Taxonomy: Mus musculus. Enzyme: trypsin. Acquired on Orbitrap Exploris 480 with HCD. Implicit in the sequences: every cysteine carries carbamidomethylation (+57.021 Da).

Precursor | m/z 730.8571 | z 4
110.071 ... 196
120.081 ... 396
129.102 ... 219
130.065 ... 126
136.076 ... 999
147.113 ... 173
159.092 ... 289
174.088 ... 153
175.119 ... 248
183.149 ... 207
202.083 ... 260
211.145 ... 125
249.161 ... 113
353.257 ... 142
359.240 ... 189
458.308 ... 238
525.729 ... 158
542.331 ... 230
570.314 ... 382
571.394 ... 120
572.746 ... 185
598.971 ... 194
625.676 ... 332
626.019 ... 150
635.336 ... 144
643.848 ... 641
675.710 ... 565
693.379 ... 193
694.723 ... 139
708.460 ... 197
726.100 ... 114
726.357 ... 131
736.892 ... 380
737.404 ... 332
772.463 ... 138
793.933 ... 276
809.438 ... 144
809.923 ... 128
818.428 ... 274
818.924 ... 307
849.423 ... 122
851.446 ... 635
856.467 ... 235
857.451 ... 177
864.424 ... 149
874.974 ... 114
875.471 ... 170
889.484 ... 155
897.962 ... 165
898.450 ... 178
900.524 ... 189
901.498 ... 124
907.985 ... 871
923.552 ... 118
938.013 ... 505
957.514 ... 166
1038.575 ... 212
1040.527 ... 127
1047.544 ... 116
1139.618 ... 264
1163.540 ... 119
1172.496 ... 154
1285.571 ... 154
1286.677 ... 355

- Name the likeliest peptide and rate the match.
  1. NSEGQYHCPVLYSVFTDNTHIVAIR	near certain, 99%

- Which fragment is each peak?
  110.071: imm. H
120.081: imm. F
136.076: imm. Y
174.088: a2
175.119: y1
202.083: b2
359.240: y3
458.308: y4
570.314: y10++
571.394: y5
635.336: y11-NH3++
643.848: y11++
693.379: y12++
708.460: y6
726.357: prec-H2O++++
736.892: y13++
809.438: y14-H2O++
809.923: y14-NH3++
818.428: y14++
818.924: y14++ isotope
874.974: y15++
875.471: y15++ isotope
923.552: y8
1038.575: y9
1139.618: y10
1172.496: b10
1285.571: b11
1286.677: y11

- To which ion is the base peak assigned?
  The ion imm. Y gives the peak at m/z 136.076; it corresponds to the immonium ion of tyrosine.

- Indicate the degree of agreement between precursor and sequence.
  Against the calculated m/z of 730.8566, the error is +0.7 ppm.

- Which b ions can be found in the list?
  b2, b10 and b11.